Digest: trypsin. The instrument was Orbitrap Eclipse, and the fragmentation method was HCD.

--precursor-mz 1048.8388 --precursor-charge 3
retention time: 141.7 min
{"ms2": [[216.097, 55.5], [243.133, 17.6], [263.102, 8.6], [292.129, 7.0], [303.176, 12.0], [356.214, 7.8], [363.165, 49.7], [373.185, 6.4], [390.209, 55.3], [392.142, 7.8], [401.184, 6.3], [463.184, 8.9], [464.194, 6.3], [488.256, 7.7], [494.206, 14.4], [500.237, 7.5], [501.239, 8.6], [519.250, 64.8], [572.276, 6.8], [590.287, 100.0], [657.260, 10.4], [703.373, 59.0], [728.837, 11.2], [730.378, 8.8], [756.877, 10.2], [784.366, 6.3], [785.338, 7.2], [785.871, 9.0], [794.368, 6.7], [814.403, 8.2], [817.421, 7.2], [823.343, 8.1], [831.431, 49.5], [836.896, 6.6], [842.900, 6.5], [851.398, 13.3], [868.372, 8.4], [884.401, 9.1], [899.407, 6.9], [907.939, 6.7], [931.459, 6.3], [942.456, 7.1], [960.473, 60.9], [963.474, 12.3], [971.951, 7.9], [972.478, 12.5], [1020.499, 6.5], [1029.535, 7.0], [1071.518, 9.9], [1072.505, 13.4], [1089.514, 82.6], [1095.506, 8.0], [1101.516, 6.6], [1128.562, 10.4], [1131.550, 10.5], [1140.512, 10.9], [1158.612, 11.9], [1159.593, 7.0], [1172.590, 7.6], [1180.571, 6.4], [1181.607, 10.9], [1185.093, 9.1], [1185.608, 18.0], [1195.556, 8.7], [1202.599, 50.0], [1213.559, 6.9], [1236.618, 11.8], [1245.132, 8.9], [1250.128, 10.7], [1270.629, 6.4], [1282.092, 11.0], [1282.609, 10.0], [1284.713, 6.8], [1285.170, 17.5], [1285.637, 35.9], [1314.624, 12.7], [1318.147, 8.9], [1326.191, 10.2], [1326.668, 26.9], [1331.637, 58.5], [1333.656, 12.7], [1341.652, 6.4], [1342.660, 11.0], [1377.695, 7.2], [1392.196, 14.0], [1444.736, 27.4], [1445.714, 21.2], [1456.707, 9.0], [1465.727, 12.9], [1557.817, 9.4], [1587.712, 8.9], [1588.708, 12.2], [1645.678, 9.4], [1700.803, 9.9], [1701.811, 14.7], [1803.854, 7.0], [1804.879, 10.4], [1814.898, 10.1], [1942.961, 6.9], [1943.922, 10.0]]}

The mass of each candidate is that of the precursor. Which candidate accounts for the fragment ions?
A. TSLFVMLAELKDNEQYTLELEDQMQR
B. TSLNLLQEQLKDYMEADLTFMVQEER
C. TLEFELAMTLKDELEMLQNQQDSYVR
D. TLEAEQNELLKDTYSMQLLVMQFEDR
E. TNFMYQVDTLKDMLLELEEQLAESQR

(E)

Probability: 99%
Fragment ions: 216.097: b2, 243.133: internal LE, 292.129: internal YQ, 303.176: y2, 356.214: internal LLE, 363.165: b3, 373.185: y3-NH3, 390.209: y3, 488.256: internal LKDM, 494.206: b4, 500.237: internal LEEQ, 501.239: y4-H2O, 519.250: y4, 572.276: y5-H2O, 590.287: y5, 657.260: b5, 703.373: y6, 728.837: b12²⁺, 785.338: b6, 794.368: b13²⁺, 814.403: y7-NH3, 831.431: y7, 884.401: b7, 942.456: y8-H2O, 960.473: y8, 971.951: b16²⁺, 1071.518: y9-H2O, 1072.505: y9-NH3, 1089.514: y9, 1195.556: b10-H2O, 1202.599: y10, 1213.559: b10, 1314.624: y11-NH3, 1331.637: y11, 1341.652: b11, 1444.736: y12, 1557.817: y13, 1587.712: b13, 1588.708: b13+i, 1700.803: b14, 1701.811: b14+i, 1803.854: y15, 1942.961: b16